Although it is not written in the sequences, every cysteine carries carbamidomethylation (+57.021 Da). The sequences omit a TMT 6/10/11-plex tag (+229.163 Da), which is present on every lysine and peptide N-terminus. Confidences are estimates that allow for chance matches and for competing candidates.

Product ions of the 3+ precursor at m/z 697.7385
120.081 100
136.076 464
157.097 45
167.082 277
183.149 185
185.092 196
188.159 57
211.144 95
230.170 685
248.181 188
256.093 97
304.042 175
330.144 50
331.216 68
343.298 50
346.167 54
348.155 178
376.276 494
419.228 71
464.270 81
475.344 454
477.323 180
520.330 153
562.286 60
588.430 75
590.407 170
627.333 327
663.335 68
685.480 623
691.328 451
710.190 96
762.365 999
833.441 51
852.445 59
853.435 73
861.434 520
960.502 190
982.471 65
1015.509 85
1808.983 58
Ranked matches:
- TCAEAVVPSYVPIVK (prob. 99%)
Mods: only the fixed ones; Calculated monoisotopic mass: 2090.1851 Da; Precursor error: +4.1 ppm; Bond coverage: 10 of 14; Protein's organism: Mus musculus; Residues the ladder does not order: C2-A3, P8-V11
Ions assigned:
mz,ion
136.076,imm. Y
157.097,internal-PS-CO
167.082,internal-PS-H2O
183.149,internal-PI-CO
185.092,internal-PS
211.144,internal-PI
230.170,intact tag
330.144,internal-PSY-H2O
331.216,b1+
348.155,internal-PSY
376.276,y1+
475.344,y2+
562.286,b3+
588.430,y3+
663.335,a4+
685.480,y4+
691.328,b4+
762.365,b5+
833.441,a6+
861.434,b6+
960.502,b7+

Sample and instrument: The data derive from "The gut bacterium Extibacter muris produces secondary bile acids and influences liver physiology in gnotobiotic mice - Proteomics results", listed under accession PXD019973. This sample is of Mus musculus origin. Conditions of this sample: material: liver. Digestion protease: trypsin. Acquisition instrument: Q Exactive HF.